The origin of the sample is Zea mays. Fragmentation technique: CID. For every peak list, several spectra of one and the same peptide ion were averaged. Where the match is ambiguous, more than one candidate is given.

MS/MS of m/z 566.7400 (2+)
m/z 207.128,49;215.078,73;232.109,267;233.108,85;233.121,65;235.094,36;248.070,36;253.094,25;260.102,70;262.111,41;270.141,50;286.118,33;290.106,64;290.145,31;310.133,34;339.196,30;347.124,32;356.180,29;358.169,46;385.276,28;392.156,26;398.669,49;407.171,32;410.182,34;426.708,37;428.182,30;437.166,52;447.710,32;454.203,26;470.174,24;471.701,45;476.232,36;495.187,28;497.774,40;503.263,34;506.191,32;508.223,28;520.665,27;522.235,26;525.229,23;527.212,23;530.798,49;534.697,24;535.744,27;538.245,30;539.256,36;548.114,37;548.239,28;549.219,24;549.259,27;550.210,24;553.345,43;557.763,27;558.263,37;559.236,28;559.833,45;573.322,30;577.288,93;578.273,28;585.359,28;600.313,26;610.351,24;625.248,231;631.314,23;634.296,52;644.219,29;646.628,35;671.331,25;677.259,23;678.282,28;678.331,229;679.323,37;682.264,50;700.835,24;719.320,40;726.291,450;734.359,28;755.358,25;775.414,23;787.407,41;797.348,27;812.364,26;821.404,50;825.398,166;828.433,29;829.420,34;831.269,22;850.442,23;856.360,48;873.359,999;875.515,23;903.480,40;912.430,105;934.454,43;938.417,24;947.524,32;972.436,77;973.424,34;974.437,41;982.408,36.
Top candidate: C[Carbamidomethyl]VFTGDYDR (prob. 0.99)
PTMs: carbamidomethylation on C1 | Formula: C48H69N13O17S | Share of listed intensity explained: 43%
Labelled peaks: 232.109 -> a2, 233.108 -> a2 13C, 260.102 -> b2, 290.145 -> y2, 407.171 -> b3, 428.182 -> y7-H2O^2+, 437.166 -> int TGDY, 508.223 -> b4, 550.210 -> y4-H2O, 625.248 -> y5, 726.291 -> y6, 856.360 -> y7-NH3, 873.359 -> y7, 972.436 -> y8, 973.424 -> y8 13C, 974.437 -> y8 13C2